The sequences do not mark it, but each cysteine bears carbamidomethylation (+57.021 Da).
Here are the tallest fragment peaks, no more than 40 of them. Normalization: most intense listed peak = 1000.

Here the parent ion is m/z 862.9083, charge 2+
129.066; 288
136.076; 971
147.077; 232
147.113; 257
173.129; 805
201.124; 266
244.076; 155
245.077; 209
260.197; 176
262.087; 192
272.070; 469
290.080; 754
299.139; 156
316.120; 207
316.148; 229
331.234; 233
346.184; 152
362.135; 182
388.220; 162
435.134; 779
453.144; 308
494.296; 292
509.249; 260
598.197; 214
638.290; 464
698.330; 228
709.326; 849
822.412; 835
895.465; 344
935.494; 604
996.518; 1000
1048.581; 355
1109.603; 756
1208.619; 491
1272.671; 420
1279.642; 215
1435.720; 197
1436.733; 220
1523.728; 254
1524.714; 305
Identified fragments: y1 +K = 147.113 | y2 +L = 260.197 | y3 +A = 331.234 | y4 +Y = 494.296 | y7 +CQL = 895.465 | y8 +T = 996.518 | y9 +L = 1109.603 | y10 +Y = 1272.671 | y11 +Y = 1435.720 | b2 +EC = 290.080 | b3 +Y = 453.144 | b2-H2O = 272.070 | b3-H2O = 435.134 | b4-H2O = 598.197 | a2 = 262.087 | imm. Y = 136.076 | y11 isotope = 1436.733
Best match: ECYYLTCQLYALK
Estimated probability: 0.99
Mods: only the fixed ones; Formula: C78H117N17O23S2; Matched intensity: 49%; Protein's organism: Homo sapiens; Measured neutral mass: 1723.802 Da
Likely co-fragmented peptide: TVDEACLLLAEYNGR, 2+, precursor 862.42. Ions: b2 = 201.124 | b3 = 316.148 | y3 = 346.184 | y4 = 509.249 | y5 = 638.290 | y6 = 709.326 | y7 = 822.412 | y8 = 935.494 | y9 = 1048.581 | y11 = 1279.642

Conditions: Taxon: Homo sapiens. Conditions of this sample: material: cell line. The protein sample was treated with trypsin for digestion. Fragmentation = HCD.